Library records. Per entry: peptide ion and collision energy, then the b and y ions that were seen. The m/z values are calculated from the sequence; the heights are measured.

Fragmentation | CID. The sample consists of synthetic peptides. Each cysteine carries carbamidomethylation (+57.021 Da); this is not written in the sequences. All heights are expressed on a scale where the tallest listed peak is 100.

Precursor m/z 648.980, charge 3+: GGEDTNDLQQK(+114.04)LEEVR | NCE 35
244.093	8	b(3)
274.187	35	y(2)
323.182	2	y(5)^2
359.120	11	b(4)
403.230	32	y(3)
444.251	51	y(6)^2
460.167	18	b(5)
508.280	49	y(7)^2
532.273	89	y(4)
572.309	34	y(8)^2
574.210	5	b(6)
628.852	56	y(9)^2
645.357	4	y(5)
686.365	26	y(10)^2
689.237	11	b(7)
707.334	18	b(12)^2
743.386	49	y(11)^2
771.855	11	b(13)^2
793.910	67	y(12)^2
802.321	14	b(8)
836.376	12	b(14)^2
851.424	100	y(13)^2
885.911	7	b(15)^2
887.495	8	y(6)
915.945	25	y(14)^2
930.380	13	b(9)
944.456	1	y(15)^2
1015.553	2	y(7)
1058.438	12	b(10)
1143.612	1	y(8)

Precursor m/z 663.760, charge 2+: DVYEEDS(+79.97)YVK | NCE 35
215.103	19	b(2)
246.181	5	y(2)
346.139	1	y(5)^2
378.166	9	b(3)
409.245	20	y(3)
410.660	3	y(6)^2
475.181	12	y(7)^2
507.209	25	b(4)
556.713	100	y(8)^2
576.243	7	y(4)
606.247	20	y(9)^2
636.251	14	b(5)
691.270	15	y(5)
751.278	6	b(6)
820.312	16	y(6)
949.355	24	y(7)
1081.340	2	b(8)
1112.418	49	y(8)
1180.408	16	b(9)

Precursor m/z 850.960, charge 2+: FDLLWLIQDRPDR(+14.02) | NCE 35
304.162	2	y(2)
376.187	4	b(3)
401.214	6	y(3)
457.246	2	y(7)^2
489.271	4	b(4)
513.788	2	y(8)^2
557.315	18	y(4)
606.828	6	y(9)^2
650.856	1	b(10)^2
663.370	5	y(10)^2
672.342	6	y(5)
675.350	8	b(5)
699.382	3	b(11)^2
719.912	100	y(11)^2
756.896	3	b(12)^2
777.425	4	y(12)^2
788.434	13	b(6)
800.401	2	y(6)
901.518	10	b(7)
913.485	2	y(7)
1026.569	2	y(8)
1029.577	2	b(8)
1144.604	11	b(9)
1212.648	2	y(9)
1300.705	8	b(10)
1512.785	24	b(12)

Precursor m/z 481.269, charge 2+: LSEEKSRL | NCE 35
201.123	6	b(2)
288.203	4	y(2)
316.690	3	y(5)^2
330.166	2	b(3)
375.235	21	y(3)
381.211	12	y(6)^2
415.722	30	b(7)^2
424.727	100	y(7)^2
459.209	7	b(4)
503.330	19	y(4)
587.304	2	b(5)
632.373	23	y(5)
761.415	15	y(6)
848.447	6	y(7)

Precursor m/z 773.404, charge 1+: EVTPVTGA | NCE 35
248.124	5	y(3)
330.166	3	b(3)
427.219	3	b(4)
444.245	100	y(5)
526.287	19	b(5)
545.293	27	y(6)
627.335	24	b(6)
644.361	2	y(7)
684.356	12	b(7)

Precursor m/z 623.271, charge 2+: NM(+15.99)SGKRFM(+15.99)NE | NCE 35
262.086	54	b(2)
345.671	4	b(6)^2
349.118	8	b(3)
406.139	8	b(4)
409.139	12	y(3)
449.216	8	y(7)^2
492.723	77	b(8)^2
534.234	46	b(5)
549.745	100	b(9)^2
556.207	46	y(4)
566.250	50	y(9)^2
690.335	42	b(6)
712.308	62	y(5)
837.404	23	b(7)
840.403	19	y(6)
897.425	46	y(7)
984.439	92	b(8)

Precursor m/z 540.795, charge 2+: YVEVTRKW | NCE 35
205.097	5	y(1)
263.139	31	b(2)
333.192	4	y(2)
345.208	2	y(5)^2
392.182	19	b(3)
409.730	43	y(6)^2
438.751	3	b(7)^2
459.264	26	y(7)^2
489.293	6	y(3)
491.250	5	b(4)
590.341	33	y(4)
592.298	1	b(5)
689.409	39	y(5)
748.399	6	b(6)
818.452	100	y(6)
876.494	19	b(7)
917.520	3	y(7)

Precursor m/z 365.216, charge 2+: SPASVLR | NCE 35
175.119	5	y(1)
185.092	42	b(2)
237.655	6	y(4)^2
256.129	27	b(3)
273.174	6	y(5)^2
288.203	16	y(2)
321.700	94	y(6)^2
343.161	10	b(4)
387.271	24	y(3)
442.230	3	b(5)
474.303	60	y(4)
545.341	100	y(5)
555.314	3	b(6)
642.393	2	y(6)

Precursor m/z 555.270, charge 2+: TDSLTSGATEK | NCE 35
217.082	23	b(2)
276.155	3	y(2)
304.114	11	b(3)
377.203	9	y(3)
417.198	11	b(4)
447.232	5	y(9)^2
448.240	5	y(4)
505.262	27	y(5)
518.246	14	b(5)
592.294	48	y(6)
605.278	6	b(6)
693.341	100	y(7)
733.336	5	b(8)
806.425	19	y(8)
834.384	2	b(9)
893.457	72	y(9)
963.427	3	b(10)
1008.484	2	y(10)

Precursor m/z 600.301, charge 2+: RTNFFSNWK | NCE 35
258.156	1	b(2)
260.137	5	b(4)^2
333.192	25	y(2)
333.672	4	b(5)^2
372.199	8	b(3)
414.706	16	y(6)^2
447.235	8	y(3)
471.727	4	y(7)^2
519.267	33	b(4)
522.251	5	y(8)^2
527.249	13	b(8)^2
534.267	20	y(4)
666.336	45	b(5)
681.336	9	y(5)
753.368	33	b(6)
828.404	4	y(6)
867.411	100	b(7)
942.447	3	y(7)
1043.495	7	y(8)
1053.490	67	b(8)

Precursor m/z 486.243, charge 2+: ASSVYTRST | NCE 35
159.076	5	b(2)
207.098	5	y(2)
246.108	1	b(3)
314.158	3	y(5)^2
345.177	17	b(4)
363.199	17	y(3)
363.693	6	y(6)^2
383.198	4	b(7)^2
407.209	19	y(7)^2
426.714	12	b(8)^2
450.725	11	y(8)^2
464.246	100	y(4)
508.240	11	b(5)
609.288	7	b(6)
627.310	79	y(5)
726.378	10	y(6)
765.389	19	b(7)
813.410	18	y(7)
852.421	12	b(8)